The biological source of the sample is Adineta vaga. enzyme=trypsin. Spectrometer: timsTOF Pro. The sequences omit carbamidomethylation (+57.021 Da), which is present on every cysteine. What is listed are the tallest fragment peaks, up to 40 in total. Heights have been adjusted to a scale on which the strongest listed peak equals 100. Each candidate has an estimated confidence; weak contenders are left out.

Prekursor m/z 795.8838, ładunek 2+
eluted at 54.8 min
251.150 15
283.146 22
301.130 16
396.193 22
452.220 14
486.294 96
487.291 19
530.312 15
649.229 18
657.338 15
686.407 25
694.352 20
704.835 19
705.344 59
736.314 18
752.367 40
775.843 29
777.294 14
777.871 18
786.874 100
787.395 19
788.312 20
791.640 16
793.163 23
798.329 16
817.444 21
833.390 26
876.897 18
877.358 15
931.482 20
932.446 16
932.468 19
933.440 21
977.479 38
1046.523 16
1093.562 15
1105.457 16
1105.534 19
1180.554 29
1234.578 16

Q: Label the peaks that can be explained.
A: y4 = 486.294, y6 = 686.407, precursor-18^2 = 786.874, y7 = 817.444, y8 = 977.479, b9 = 1105.457, y9 = 1105.534, y10 = 1234.578

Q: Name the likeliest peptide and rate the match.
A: QDIEQCMTVPEIK [0.99]

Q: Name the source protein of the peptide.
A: ADP-ribosylation factor-related protein 1 (EDS130_LOCUS9098, A0A814UY55, Adineta ricciae), residues 136 to 148; number of other genes with the same peptide: 1.

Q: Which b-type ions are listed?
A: b9.

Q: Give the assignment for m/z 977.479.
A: Identity of m/z 977.479: y8 - the last 8 residues (CMTVPEIK), charge 1+.